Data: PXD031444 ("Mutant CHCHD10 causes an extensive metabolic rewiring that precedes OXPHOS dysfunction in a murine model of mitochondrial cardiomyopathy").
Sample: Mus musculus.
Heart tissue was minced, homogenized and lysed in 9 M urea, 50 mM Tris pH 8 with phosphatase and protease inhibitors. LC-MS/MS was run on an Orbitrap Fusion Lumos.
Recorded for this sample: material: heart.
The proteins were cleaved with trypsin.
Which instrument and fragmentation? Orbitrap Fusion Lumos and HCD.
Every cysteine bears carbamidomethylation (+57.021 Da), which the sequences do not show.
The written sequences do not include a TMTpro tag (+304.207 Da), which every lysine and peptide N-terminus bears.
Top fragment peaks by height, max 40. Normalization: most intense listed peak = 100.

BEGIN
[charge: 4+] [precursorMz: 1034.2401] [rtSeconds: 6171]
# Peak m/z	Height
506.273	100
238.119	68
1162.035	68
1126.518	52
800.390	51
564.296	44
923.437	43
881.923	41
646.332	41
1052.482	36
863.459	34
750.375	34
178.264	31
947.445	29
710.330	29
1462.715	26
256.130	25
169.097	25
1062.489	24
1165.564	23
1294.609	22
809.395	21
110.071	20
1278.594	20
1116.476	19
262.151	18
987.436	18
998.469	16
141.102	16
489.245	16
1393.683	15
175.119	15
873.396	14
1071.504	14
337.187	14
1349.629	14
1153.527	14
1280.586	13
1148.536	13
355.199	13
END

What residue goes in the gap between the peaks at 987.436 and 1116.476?
The gap is 129.040, which matches glutamate (E), residue mass 129.043.

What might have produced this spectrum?
#1 GSDWLGDQDAIHYMTEQAPASVVELENYGM(ox)PFSR (secure)

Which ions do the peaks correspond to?
y4	506.273
internal PAS-H2O	238.119
b18^2	1162.035
b17^2	1126.518
b12^2	800.390
b3	564.296
y8-CH4SO	923.437
b13^2	881.923
y6-CH4SO	646.332
y9-CH4SO	1052.482
b5	863.459
b4	750.375
b14^2	947.445
y6	710.330
b11	1462.715
internal PAS	256.130
internal AP	169.097
b16^2	1062.489
y10-CH4SO	1165.564
y11-CH4SO	1294.609
y7-CH4SO	809.395
immonium H	110.071
b9	1278.594
y9	1116.476
y2	262.151
y8	987.436
internal AP-CO	141.102
y4-NH3	489.245
y12-CH4SO	1393.683
y1	175.119
y7	873.396
b10	1349.629
b18-NH3^2	1153.527
b21-H2O^2	1280.586
internal PASV	355.199